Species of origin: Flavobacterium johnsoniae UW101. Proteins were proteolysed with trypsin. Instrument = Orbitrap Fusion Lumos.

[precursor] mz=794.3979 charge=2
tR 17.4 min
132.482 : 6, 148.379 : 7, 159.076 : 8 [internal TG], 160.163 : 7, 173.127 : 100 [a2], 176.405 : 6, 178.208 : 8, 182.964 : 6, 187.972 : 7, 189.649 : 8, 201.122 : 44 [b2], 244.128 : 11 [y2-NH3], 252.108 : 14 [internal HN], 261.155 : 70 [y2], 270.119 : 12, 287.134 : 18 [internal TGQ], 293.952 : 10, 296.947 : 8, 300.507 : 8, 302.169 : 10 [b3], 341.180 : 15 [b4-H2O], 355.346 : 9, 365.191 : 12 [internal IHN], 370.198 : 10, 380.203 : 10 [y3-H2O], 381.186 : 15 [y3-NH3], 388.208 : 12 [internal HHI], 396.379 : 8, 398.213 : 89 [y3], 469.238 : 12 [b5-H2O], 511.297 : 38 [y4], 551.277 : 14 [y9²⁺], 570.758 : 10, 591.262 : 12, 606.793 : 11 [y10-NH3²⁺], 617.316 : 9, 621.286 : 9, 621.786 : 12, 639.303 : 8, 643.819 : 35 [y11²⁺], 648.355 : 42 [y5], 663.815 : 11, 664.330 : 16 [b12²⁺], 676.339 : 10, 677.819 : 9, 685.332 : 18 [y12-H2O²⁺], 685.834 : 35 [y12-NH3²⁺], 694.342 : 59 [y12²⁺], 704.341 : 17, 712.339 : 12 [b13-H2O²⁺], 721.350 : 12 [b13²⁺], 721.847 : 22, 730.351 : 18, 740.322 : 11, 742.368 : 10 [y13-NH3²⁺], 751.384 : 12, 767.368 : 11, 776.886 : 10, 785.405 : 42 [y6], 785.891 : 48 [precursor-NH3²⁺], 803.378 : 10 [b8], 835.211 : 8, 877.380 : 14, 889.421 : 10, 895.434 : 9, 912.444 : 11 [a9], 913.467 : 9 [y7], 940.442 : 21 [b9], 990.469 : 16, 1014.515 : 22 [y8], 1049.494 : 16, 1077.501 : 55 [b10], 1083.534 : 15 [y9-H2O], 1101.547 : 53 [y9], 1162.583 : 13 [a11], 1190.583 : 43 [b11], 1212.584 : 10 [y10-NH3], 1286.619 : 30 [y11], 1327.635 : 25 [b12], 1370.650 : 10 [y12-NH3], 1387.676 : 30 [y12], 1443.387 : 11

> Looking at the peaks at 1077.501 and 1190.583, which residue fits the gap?
A residue mass of 113.084, that of leucine or isoleucine (L/I), matches the observed gap of 113.082.

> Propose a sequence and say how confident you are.
SLTGQSTQHHIHNK
Probability: 99%

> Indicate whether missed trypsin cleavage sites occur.
Missed sites: 0.

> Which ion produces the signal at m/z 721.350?
m/z 721.350 = b13²⁺; the first 13 residues (SLTGQSTQHHIHN), charge 2+.

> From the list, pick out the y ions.
y2, y3, y4, y5, y6, y7, y8, y9, y11 and y12.

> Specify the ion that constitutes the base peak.
m/z 173.127 represents a2, namely the first 2 residues (SL), charge 1+, minus CO.